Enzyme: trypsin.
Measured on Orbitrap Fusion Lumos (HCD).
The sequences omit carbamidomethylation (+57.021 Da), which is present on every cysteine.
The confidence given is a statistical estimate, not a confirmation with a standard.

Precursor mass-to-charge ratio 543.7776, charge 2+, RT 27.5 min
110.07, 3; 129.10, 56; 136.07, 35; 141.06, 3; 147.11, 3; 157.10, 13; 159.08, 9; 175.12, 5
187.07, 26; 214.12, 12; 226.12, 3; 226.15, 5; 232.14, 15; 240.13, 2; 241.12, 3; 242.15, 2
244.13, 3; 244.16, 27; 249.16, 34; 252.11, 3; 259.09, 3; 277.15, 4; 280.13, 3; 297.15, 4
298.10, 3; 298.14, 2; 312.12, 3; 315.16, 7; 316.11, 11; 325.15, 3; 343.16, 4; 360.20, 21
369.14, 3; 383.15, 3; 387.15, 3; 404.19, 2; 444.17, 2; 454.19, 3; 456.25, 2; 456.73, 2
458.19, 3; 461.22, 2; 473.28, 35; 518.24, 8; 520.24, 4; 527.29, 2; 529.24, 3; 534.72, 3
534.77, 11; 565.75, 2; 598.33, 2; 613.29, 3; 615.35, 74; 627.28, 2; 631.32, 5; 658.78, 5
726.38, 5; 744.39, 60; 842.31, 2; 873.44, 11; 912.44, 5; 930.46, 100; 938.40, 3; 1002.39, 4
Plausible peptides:
* GVGEEAAIQGR	very strong, 99%
Modifications: none
Molecular formula: C44H75N15O17
Error: -5.4 ppm
Cleavages seen: 8 of 10
Measured neutral mass: 1085.541 Da
Peak annotations: 129.10 is a2 | 157.10 is b2 | 159.08 is internal GE-CO | 175.12 is y1 | 187.07 is internal GE | 214.12 is b3 | 232.14 is y2 | 242.15 is internal IQ | 259.09 is internal EE | 298.10 is internal GEE-H2O | 315.16 is a4 | 316.11 is internal GEE | 325.15 is b4-H2O | 343.16 is b4 | 360.20 is y3 | 387.15 is internal GEEA | 454.19 is b5-H2O | 456.25 is y4-NH3 | 456.73 is y9-H2O++ | 473.28 is y4 | 527.29 is y5-NH3 | 534.77 is parent-H2O++ | 598.33 is y6-NH3 | 615.35 is y6 | 726.38 is y7-H2O | 744.39 is y7 | 873.44 is y8 | 912.44 is b10 | 930.46 is y9